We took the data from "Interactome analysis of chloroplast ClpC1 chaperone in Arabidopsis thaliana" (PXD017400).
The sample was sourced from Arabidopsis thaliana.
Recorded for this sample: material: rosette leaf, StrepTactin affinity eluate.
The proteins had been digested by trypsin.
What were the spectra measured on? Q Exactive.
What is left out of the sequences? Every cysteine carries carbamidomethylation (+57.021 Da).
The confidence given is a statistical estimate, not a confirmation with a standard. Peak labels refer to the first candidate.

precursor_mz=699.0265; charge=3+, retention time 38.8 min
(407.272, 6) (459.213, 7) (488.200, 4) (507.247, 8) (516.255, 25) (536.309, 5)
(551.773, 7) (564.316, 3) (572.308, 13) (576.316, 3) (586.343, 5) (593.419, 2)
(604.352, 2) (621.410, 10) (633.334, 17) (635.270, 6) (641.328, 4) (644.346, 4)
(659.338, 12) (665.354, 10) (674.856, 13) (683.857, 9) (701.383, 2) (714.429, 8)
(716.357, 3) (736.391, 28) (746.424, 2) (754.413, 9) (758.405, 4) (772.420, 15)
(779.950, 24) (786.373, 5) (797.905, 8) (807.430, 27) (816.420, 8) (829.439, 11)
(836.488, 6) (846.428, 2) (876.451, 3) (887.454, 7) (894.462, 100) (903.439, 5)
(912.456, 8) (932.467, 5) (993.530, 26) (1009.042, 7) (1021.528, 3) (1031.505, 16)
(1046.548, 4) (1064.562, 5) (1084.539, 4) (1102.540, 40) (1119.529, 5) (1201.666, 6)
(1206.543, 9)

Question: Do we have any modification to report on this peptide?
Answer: None to report.

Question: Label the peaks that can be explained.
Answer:
- y3, 407.272
- b5, 459.213
- b11-18^2, 507.247
- b11^2, 516.255
- y4, 536.309
- b12^2, 551.773
- b6, 572.308
- b7-18, 641.328
- b7, 659.338
- y5, 665.354
- y6, 736.391
- b8-18, 754.413
- b8, 772.420
- y7, 807.430
- b9, 829.439
- y8-18, 876.451
- y8, 894.462
- y9, 993.530
- b11, 1031.505
- y10-18, 1046.548
- y10, 1064.562
- b12-18, 1084.539
- b12, 1102.540

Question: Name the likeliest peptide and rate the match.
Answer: SGADKISIGSDAVSAAEEFIK (prob. 99%)

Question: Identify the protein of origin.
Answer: Imidazole glycerol phosphate synthase hisHF, chloroplastic (HISN4, Q9SZ30), residues 400 to 420; the same sequence is also encoded elsewhere (other genes: 2).

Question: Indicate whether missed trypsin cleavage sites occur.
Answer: Missed cleavages: 1; C-terminal to K5.